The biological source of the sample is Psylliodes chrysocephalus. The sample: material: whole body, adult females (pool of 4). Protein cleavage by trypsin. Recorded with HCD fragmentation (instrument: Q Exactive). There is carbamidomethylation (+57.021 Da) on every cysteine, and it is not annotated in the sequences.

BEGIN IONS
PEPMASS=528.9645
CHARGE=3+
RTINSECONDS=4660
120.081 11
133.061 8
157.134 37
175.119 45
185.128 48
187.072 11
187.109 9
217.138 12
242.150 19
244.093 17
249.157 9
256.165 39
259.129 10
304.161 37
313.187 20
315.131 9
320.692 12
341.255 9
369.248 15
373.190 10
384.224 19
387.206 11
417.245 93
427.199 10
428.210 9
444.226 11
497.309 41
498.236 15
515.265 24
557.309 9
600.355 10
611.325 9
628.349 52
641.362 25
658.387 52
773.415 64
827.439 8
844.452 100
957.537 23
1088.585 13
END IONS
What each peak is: 157.134 (a(2)) | 175.119 (y(1)) | 185.128 (b(2)) | 187.072 (int. AD) | 242.150 (int. LQ) | 244.093 (int. DQ) | 256.165 (b(3)) | 304.161 (y(2)) | 313.187 (int. ALQ) | 315.131 (int. ADQ) | 320.692 (y(5)-H2O 2+) | 341.255 (a(4)) | 369.248 (b(4)) | 373.190 (int. LQM) | 384.224 (int. AALQ) | 417.245 (y(3)) | 444.226 (int. ALQM) | 497.309 (b(5)) | 600.355 (a(6)) | 611.325 (b(6)-NH3) | 628.349 (b(6)) | 641.362 (y(5)-NH3) | 658.387 (y(5)) | 773.415 (y(6)) | 844.452 (y(7)) | 957.537 (y(8)) | 1088.585 (y(9))
Interpretation: IAALQMLADQLIER
Confidence in the match: 99%
Monoisotopic mass: 1583.8705 Da
Error: +0.7 ppm
Bonds covered: 11 of 13
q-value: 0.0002
Protein match: Spectrin alpha chain (PSYICH_LOCUS6512, A0A9P0G8J2)
Residues: 1449-1462
Measured neutral mass: 1583.872 Da